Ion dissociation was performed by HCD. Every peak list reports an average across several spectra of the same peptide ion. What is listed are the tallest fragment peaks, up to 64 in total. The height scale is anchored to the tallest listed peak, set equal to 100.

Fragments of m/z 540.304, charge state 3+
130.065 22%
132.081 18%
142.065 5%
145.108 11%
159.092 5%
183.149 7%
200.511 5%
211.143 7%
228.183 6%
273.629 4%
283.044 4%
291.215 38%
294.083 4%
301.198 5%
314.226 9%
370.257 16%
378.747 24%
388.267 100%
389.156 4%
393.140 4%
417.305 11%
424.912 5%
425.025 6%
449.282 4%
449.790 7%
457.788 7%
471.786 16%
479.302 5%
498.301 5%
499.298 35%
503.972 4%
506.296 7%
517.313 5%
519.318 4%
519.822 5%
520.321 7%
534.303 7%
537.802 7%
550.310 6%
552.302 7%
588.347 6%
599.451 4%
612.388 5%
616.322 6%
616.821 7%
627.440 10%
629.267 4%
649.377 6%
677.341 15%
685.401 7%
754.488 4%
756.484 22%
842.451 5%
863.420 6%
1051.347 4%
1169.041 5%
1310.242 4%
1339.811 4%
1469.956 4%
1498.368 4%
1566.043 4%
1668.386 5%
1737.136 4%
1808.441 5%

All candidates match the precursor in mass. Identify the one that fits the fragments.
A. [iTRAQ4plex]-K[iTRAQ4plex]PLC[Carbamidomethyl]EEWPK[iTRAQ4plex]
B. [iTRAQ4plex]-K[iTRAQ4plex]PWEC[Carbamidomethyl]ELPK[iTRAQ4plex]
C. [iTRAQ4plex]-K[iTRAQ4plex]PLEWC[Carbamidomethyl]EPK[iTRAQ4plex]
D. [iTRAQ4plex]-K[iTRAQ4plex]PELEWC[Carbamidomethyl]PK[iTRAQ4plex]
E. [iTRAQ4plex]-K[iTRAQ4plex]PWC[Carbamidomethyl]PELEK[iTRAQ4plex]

Option C. Matched b and y ions: 6 for A, 4 for B, 12 for C, 7 for D and 2 for E.

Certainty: 99%
Fragment annotation:
* 145.108 = tag ion
* 159.092 = imm W
* 183.149 = PL-CO internal
* 211.143 = PL internal
* 291.215 = y1
* 314.226 = b3²⁺
* 370.257 = y2-H2O
* 378.747 = b4²⁺
* 388.267 = y2
* 417.305 = b1
* 471.786 = b5²⁺
* 499.298 = y3-H2O
* 517.313 = y3
* 534.303 = parent-H2O³⁺
* 599.451 = a3
* 616.322 = b7²⁺
* 616.821 = b7²⁺+i
* 627.440 = b3
* 677.341 = y4
* 756.484 = b4
* 863.420 = y5